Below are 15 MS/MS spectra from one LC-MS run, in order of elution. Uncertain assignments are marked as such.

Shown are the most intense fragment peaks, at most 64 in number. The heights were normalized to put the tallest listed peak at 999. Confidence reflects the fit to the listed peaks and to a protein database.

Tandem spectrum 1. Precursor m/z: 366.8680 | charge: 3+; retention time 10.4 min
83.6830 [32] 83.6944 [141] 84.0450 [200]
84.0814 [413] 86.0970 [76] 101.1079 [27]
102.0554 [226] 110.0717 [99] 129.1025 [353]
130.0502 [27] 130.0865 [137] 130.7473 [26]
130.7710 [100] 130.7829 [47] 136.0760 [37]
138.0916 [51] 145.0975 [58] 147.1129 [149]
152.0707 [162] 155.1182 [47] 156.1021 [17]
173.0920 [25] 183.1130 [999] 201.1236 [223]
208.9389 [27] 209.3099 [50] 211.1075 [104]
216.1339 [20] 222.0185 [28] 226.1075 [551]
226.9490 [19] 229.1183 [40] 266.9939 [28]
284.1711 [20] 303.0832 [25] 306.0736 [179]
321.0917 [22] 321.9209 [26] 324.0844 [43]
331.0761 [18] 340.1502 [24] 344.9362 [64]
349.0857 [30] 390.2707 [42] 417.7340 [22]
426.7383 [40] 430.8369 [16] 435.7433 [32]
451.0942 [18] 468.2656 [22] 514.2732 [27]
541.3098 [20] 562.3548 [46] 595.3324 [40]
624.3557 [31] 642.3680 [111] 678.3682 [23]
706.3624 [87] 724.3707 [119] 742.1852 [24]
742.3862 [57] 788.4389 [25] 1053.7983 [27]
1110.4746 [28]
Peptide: EVEVTRTHK
Certainty: 95%
Monoisotopic mass: 1097.5829 Da | Bond coverage: 4 of 8 | Source protein: Gasdermin-D (GSDMD, P57764) | Location: 169-177 | Order taken from the database: E1-V2, E3-V4, T5-T7
Identified fragments: 84.0814 [imm(K-NH3)], 129.1025 [y1-H2O], 102.0554 [a1], 201.1236 [a2], 84.0450 [imm(E-H2O)], 147.1129 [y1], 130.0865 [y1-NH3], 642.3680 [y5], 211.1075 [b2-H2O], 110.0717 [imm(H)], 229.1183 [b2], 426.7383 [y7-H2O++], 435.7433 [y7++], 624.3557 [y5-H2O], 101.1079 [imm(K)], 340.1502 [b3-H2O], 284.1711 [y2]

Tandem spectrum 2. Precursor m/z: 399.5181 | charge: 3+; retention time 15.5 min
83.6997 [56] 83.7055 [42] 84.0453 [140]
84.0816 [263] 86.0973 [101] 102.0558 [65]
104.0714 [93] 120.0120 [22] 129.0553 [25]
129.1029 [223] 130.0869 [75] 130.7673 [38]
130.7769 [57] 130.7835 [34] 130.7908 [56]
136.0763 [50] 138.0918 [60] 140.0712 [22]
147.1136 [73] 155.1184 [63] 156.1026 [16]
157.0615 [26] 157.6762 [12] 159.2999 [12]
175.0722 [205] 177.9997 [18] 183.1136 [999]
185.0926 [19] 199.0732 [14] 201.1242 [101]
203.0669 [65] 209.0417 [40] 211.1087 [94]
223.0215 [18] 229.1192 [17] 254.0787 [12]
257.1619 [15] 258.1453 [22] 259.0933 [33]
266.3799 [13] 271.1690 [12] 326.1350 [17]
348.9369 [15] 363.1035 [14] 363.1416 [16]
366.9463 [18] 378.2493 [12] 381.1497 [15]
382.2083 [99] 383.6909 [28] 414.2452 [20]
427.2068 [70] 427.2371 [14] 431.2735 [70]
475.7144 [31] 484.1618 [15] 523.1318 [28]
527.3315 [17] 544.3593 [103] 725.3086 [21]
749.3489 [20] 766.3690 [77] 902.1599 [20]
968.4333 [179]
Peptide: unidentified

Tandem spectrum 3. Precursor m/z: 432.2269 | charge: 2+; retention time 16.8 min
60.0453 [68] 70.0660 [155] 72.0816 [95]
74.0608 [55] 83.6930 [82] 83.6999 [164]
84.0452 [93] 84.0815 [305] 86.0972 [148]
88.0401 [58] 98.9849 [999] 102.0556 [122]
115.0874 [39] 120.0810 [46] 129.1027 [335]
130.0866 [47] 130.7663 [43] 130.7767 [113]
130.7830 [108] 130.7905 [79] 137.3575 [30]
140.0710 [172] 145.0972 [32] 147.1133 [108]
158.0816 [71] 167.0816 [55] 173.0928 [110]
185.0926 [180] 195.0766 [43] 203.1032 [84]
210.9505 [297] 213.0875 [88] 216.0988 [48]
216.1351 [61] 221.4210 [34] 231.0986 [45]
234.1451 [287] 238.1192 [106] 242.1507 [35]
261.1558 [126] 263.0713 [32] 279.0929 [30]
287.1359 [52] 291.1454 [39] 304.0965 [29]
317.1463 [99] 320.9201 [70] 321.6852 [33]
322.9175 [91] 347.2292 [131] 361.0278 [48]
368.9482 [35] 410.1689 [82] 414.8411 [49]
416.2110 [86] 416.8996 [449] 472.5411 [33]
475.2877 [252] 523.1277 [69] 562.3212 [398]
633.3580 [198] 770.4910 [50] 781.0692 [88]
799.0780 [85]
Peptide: ETASGALSK
Certainty: 98%
Monoisotopic mass: 862.4396 Da | Bond coverage: 6 of 8 | Source protein: Basic immunoglobulin-like variable motif-containing protein (BIVM, Q86UB2) | Location: 299-307 | Order taken from the database: E1-T2, G5-A6
Identified fragments: 562.3212 [y6], 129.1027 [y1-H2O], 84.0815 [imm(K-NH3)], 234.1451 [y2], 475.2877 [y5], 633.3580 [y7], 86.0972 [imm(L/I)], 347.2292 [y3], 102.0556 [a1], 147.1133 [y1], 317.1463 [int(TASG)], 84.0452 [imm(E-H2O)], 213.0875 [b2-H2O], 203.1032 [a2], 60.0453 [imm(S)], 216.1351 [y2-H2O], 74.0608 [imm(T)], 287.1359 [int(ASGA)], 216.0988 [int(ASG)], 130.0866 [y1-NH3], 231.0986 [b2], 242.1507 [int(GAL)]

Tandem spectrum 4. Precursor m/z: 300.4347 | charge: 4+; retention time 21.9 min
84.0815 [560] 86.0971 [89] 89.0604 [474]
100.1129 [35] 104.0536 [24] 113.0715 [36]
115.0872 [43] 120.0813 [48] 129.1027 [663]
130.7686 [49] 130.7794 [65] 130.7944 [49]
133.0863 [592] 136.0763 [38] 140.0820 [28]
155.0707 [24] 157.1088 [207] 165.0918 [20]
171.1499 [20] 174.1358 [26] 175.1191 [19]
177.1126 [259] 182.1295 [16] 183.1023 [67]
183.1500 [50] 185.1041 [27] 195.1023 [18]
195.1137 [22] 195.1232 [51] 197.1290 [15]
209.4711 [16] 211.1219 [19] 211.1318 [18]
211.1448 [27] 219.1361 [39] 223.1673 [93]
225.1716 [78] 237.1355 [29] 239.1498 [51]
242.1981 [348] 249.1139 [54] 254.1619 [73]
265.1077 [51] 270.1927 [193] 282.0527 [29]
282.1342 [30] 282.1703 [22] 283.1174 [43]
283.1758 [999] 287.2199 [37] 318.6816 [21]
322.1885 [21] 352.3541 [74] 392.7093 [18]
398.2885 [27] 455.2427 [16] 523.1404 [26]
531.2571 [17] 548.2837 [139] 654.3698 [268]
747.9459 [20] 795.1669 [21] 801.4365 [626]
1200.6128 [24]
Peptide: RIKPRPERF
Certainty: 85%
Not ruled out: other, 15%
Monoisotopic mass: 1197.7095 Da | Bond coverage: 4 of 8 | Source protein: RNA polymerase II subunit A C-terminal domain phosphatase SSU72 (SSU72, Q9NP77) | Location: 90-98 | Order taken from the database: R1-I2, P4-R5, P6-E7, R8-F9
Identified fragments: 801.4365 [y6], 84.0815 [imm(K-NH3)], 242.1981 [a2], 270.1927 [b2], 548.2837 [y4], 86.0971 [imm(L/I)], 120.0813 [imm(F)], 398.2885 [b3], 322.1885 [y2], 392.7093 [y6-NH3++], 531.2571 [y4-NH3]

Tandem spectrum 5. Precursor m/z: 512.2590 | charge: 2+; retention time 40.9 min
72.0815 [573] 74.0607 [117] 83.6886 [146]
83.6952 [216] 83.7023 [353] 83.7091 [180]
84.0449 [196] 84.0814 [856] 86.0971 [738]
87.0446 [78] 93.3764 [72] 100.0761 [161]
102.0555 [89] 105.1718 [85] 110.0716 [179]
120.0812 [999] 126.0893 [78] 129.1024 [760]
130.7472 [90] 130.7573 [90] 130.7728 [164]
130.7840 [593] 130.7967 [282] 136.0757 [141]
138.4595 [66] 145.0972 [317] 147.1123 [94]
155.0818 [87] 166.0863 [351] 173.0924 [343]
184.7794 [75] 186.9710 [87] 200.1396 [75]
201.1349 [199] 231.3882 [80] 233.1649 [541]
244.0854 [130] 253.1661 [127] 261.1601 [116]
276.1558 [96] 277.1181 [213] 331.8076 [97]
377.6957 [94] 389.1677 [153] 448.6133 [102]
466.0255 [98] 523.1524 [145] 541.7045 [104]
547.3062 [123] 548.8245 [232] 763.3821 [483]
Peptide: unknown

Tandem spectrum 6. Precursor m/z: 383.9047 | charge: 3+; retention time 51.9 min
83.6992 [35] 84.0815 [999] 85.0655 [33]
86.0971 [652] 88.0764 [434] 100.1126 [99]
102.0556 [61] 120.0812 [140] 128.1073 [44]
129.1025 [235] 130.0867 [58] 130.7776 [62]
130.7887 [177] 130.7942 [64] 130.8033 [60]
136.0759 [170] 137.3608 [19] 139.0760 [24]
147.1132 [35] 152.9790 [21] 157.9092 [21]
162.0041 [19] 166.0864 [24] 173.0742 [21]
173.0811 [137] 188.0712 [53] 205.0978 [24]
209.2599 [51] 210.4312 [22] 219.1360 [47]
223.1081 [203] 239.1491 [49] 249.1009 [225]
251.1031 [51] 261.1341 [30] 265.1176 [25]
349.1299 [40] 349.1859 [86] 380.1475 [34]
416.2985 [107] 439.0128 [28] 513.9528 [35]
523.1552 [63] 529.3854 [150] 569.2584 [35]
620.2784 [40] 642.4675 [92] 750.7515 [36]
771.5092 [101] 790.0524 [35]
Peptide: KSYELIRKI
Certainty: 90%
Monoisotopic mass: 1148.6917 Da | Bond coverage: 4 of 8 | Source protein: Inositol-tetrakisphosphate 1-kinase (ITPK1, Q13572) | Location: 108-116 | Order taken from the database: K1-Y3, R7-I9
Identified fragments: 84.0815 [imm(K-NH3)], 86.0971 [imm(L/I)], 136.0759 [imm(Y)], 529.3854 [y4], 416.2985 [y3], 771.5092 [y6], 642.4675 [y5], 102.0556 [imm(E)], 380.1475 [int(SYE)]

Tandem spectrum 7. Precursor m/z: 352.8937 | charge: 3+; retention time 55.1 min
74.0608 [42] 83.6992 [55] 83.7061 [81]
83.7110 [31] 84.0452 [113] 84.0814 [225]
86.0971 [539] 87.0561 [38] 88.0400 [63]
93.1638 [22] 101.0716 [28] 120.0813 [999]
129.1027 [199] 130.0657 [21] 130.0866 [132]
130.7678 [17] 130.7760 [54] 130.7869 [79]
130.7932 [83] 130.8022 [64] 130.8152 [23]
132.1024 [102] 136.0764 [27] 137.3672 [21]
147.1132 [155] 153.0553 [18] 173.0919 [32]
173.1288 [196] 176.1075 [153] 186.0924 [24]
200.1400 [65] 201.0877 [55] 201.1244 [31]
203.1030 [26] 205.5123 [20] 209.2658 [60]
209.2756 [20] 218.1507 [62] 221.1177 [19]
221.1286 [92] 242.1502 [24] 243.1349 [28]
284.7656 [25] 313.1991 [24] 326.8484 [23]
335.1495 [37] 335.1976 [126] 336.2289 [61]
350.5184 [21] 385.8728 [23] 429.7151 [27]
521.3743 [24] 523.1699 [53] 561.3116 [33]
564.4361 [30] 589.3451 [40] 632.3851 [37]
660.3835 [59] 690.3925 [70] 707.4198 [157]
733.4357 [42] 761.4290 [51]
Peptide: no confident match

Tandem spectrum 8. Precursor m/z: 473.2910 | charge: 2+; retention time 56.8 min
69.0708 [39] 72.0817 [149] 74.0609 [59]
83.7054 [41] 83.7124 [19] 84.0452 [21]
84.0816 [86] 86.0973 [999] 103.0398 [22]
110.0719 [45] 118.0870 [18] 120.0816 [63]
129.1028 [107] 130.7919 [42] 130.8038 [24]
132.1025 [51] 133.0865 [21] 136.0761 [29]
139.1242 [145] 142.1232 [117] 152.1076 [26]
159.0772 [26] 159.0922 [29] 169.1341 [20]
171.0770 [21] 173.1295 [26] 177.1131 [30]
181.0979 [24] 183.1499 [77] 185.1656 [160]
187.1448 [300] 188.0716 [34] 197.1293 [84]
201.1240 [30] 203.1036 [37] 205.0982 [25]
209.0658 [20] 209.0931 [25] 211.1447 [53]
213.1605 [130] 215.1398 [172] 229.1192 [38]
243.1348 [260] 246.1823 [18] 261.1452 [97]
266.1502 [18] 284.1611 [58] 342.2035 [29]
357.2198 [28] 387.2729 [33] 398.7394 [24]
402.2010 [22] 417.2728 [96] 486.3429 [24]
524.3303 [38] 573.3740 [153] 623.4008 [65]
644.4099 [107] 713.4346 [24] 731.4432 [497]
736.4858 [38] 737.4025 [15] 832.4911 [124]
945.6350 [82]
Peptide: ITSASVRLV
Certainty: 99%
Monoisotopic mass: 944.5655 Da | Bond coverage: 7 of 8 | Source protein: DNA damage-binding protein 1 (DDB1, Q16531) | Location: 471-479 | Order taken from the database: R7-L8
Identified fragments: 86.0973 [imm(L/I)], 731.4432 [y7], 187.1448 [a2], 215.1398 [b2], 573.3740 [y5], 72.0817 [imm(V)], 213.1605 [y2-H2O], 832.4911 [y8], 644.4099 [y6], 197.1293 [b2-H2O], 74.0609 [imm(T)], 284.1611 [b3-H2O], 387.2729 [y3], 357.2198 [y7-H2O++], 159.0772 [int(SA)], 713.4346 [y7-H2O], 486.3429 [y4], 118.0870 [y1]

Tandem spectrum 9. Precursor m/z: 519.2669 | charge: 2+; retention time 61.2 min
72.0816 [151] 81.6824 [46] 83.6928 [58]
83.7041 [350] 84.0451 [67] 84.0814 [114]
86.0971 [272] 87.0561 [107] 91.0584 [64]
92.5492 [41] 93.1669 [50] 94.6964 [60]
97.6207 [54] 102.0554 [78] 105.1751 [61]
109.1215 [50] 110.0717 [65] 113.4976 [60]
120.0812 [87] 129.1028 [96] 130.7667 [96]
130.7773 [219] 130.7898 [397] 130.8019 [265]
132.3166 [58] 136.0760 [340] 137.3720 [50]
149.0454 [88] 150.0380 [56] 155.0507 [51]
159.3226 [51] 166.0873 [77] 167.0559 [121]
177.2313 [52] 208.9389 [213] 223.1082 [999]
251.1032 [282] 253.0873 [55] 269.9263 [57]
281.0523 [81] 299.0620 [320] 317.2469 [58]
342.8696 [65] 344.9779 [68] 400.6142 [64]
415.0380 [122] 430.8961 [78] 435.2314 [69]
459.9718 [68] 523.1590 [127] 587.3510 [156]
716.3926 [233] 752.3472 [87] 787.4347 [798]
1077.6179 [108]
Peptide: no peptide assigned

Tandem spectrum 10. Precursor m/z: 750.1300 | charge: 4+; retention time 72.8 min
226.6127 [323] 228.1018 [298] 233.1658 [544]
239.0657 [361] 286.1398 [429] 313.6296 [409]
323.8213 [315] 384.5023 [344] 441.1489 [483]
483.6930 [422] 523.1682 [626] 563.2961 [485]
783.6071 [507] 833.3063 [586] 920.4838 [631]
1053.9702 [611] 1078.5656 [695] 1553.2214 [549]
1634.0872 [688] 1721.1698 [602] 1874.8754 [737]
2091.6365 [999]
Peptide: no peptide assigned

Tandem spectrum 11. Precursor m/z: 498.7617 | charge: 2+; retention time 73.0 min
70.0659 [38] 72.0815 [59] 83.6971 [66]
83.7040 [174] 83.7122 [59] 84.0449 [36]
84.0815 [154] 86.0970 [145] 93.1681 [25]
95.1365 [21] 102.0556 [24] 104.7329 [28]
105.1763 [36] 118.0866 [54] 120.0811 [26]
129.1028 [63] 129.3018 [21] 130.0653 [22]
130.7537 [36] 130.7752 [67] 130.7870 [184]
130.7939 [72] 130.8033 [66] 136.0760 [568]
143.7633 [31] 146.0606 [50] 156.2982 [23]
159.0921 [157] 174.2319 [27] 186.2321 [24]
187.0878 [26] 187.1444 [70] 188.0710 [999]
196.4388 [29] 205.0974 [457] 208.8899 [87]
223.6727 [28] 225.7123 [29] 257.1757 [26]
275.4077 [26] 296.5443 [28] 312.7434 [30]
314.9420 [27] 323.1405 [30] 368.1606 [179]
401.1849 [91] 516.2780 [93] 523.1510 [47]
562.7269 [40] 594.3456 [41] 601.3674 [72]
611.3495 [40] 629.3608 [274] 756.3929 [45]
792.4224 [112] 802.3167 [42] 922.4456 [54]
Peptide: KAGSTALYW
Certainty: 80%
Not ruled out: other, 20%
Identified fragments: 136.0760 [imm(Y)], 205.0974 [y1], 629.3608 [b7], 368.1606 [y2], 159.0921 [imm(W)], 84.0815 [imm(K-NH3)], 86.0970 [imm(L/I)], 792.4224 [b8], 516.2780 [b6], 601.3674 [a7], 611.3495 [b7-H2O], 187.0878 [y1-H2O]

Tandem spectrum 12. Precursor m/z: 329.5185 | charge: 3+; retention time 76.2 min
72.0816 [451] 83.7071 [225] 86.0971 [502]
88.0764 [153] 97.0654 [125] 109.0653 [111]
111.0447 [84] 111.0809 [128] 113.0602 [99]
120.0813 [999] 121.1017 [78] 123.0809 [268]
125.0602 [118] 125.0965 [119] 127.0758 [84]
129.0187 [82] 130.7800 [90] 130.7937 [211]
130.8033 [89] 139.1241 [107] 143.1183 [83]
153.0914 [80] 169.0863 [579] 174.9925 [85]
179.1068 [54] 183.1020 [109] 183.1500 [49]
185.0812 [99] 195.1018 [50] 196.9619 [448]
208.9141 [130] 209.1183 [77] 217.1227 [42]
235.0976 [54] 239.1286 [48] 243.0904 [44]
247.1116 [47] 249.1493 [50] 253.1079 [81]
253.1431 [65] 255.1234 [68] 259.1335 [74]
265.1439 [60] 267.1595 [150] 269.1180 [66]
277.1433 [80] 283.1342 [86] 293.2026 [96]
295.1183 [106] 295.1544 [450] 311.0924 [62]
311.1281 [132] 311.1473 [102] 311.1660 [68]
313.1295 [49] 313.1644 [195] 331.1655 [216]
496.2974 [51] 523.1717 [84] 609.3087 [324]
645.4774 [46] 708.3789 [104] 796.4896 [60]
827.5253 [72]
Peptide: none found

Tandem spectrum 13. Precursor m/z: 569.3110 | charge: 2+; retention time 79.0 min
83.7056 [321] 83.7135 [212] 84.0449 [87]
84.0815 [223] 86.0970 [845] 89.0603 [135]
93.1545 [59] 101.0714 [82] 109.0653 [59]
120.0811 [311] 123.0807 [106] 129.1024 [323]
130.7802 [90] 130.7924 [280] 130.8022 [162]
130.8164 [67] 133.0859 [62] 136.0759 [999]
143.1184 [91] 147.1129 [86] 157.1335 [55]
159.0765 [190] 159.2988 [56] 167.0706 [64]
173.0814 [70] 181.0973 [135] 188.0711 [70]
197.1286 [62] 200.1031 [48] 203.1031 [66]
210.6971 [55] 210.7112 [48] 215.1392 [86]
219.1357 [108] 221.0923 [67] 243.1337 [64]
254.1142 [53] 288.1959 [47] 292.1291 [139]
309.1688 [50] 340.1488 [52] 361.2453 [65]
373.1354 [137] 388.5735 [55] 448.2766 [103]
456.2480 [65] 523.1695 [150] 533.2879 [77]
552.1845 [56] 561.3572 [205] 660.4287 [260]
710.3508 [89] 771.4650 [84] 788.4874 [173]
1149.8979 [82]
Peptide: DAYQVLSTLK
Certainty: 99%
Monoisotopic mass: 1136.6077 Da | Bond coverage: 6 of 9 | Source protein: Cohesin subunit SA-2 (STAG2, Q8N3U4) | Location: 683-692 | Order taken from the database: D1-Y3, T8-L9
Identified fragments: 136.0759 [imm(Y)], 86.0970 [imm(L/I)], 129.1024 [y1-H2O], 660.4287 [y6], 84.0815 [imm(K-NH3)], 561.3572 [y5], 159.0765 [a2], 788.4874 [y7], 448.2766 [y4], 84.0449 [imm(Q-NH3)], 147.1129 [y1], 771.4650 [y7-NH3], 101.0714 [imm(Q)], 361.2453 [y3]

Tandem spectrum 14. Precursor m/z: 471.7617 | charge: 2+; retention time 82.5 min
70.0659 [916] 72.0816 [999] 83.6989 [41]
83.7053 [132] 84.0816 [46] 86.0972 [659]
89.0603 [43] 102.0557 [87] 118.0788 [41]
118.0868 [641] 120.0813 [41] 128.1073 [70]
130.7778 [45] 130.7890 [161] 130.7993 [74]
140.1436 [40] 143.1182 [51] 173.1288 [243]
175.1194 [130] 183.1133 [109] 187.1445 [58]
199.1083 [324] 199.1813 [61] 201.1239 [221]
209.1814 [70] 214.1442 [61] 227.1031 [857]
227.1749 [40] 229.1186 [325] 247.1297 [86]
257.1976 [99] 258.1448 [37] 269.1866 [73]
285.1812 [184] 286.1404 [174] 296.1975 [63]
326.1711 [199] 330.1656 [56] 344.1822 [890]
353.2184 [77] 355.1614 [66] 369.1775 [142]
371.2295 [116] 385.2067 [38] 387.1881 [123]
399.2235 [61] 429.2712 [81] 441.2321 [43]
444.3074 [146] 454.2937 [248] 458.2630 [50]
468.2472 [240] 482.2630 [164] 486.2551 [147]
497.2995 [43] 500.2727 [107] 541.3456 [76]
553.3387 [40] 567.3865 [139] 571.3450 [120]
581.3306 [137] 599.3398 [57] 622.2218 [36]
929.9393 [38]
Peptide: VTLDGIPEV
Certainty: 55%
Not ruled out: EKELVPEV, 15%; TVGDLLPEV, 15%
Identified fragments under the best match: 72.0816 [imm(V)], 70.0659 [imm(P)], 344.1822 [y3], 227.1031 [int(PE)], 86.0972 [imm(L/I)], 118.0868 [y1], 229.1186 [y2-H2O], 199.1083 [int(PE-CO)], 173.1288 [a2], 468.2472 [b5-H2O], 201.1239 [b2], 326.1711 [y3-H2O], 286.1404 [int(LDG)], 486.2551 [b5], 581.3306 [b6-H2O], 387.1881 [int(TLDG)], 571.3450 [a6], 183.1133 [b2-H2O], 102.0557 [imm(E)], 247.1297 [y2], 296.1975 [b3-H2O], 399.2235 [int(LDGI)], 599.3398 [b6], 330.1656 [int(TLD)], 458.2630 [a5]

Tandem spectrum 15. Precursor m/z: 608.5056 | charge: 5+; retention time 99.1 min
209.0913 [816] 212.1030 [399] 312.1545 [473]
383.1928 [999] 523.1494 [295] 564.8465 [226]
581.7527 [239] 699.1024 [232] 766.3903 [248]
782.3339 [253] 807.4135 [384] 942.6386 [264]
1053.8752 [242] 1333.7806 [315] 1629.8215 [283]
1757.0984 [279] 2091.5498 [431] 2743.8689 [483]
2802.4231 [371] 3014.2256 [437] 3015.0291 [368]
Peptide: unknown

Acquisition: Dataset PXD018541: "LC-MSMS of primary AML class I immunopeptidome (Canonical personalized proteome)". The sample originates from Homo sapiens. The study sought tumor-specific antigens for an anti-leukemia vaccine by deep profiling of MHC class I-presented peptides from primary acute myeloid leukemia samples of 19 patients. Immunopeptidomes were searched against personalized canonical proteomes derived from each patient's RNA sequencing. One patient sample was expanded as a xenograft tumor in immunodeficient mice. Sample details: material: leukemic blasts; clinical group: acute myeloid leukemia; extract: MHC class I peptides. Peptides analyzed as is, no protease digest. The instrument was Q Exactive HF.